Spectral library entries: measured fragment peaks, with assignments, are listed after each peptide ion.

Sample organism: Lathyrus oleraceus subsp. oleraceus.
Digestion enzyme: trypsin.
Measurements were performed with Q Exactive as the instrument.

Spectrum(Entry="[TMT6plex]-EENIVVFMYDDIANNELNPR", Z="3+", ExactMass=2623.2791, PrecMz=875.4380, m_z=[110.4516, 112.0870, 116.0708, 118.8933, 120.0809, 123.4768, 125.3050, 136.0756, 158.0922, 163.7123, 169.1337, 171.1489, 175.0715, 175.1194, 185.0550, 186.0870, 201.1232, 203.1179, 205.0976, 212.0665, 212.1391, 219.1493, 225.0844, 228.1344, 229.0929, 230.1699, 231.0616, 241.0200, 244.0927, 251.1209, 253.2472, 255.1451, 255.2554, 257.2615, 259.0913, 259.2654, 260.2032, 267.1163, 269.5659, 272.1716, 278.4850, 279.1158, 304.1604, 312.1545, 315.2602, 331.2160, 343.2547, 357.1769, 357.4399, 358.1353, 358.1943, 359.2124, 366.7294, 369.1879, 369.7254, 376.2759, 386.2143, 394.1246, 408.2309, 412.1484, 445.0780, 457.2628, 468.7457, 469.4405, 477.3229, 488.2544, 499.2984, 571.3636, 574.3031, 594.2410, 602.2983, 628.3396, 686.3907, 715.3818, 742.3837, 783.4433, 784.2330, 786.4536, 814.4506, 856.4269, 885.5215, 913.5179, 927.4619, 997.5425, 1040.5491, 1060.5883, 1066.5588, 1176.7709, 1176.8910, 1271.6130, 1413.7233, 1433.6628, 1492.9056, 1777.7578, 2018.0223, 2118.8999, 2329.2361], h=[141, 299, 234, 141, 4307, 133, 118, 2092, 518, 159, 217, 190, 178, 2947, 223, 354, 276, 812, 258, 204, 233, 259, 221, 371, 369, 1238, 209, 205, 269, 878, 972, 1458, 1271, 1099, 325, 733, 207, 740, 206, 4192, 217, 354, 239, 535, 254, 233, 487, 478, 247, 504, 600, 920, 253, 903, 311, 341, 1084, 1132, 132, 399, 256, 415, 250, 243, 421, 1205, 666, 980, 690, 285, 5752, 529, 5669, 9316, 419, 1436, 335, 790, 10000, 931, 359, 5811, 2505, 567, 960, 914, 927, 491, 511, 491, 481, 739, 452, 557, 605, 519, 739], ann=["", "R-NH3 immonium", "", "", "F immonium", "", "", "Y immonium", "y1-NH3", "", "", "", "", "y1", "", "internal-AN", "", "", "", "", "", "", "", "internal-NI", "internal-NN", "tag ion", "internal-DD", "", "internal-EN", "internal-FM-CO", "", "y2-NH3", "", "", "", "", "", "", "", "y2", "", "internal-FM", "", "", "", "a1", "", "internal-ENI", "", "internal-NNE", "", "b1", "", "y3-NH3", "", "", "y3", "internal-YDD", "", "", "", "", "", "", "", "b2", "y4", "", "a3", "", "b3", "y5", "", "b4", "y6", "", "", "a5", "b5", "y7", "a6", "b6", "y8", "", "y9", "b7", "", "", "", "", "", "y12", "", "", "", "", ""])
Probability: 99%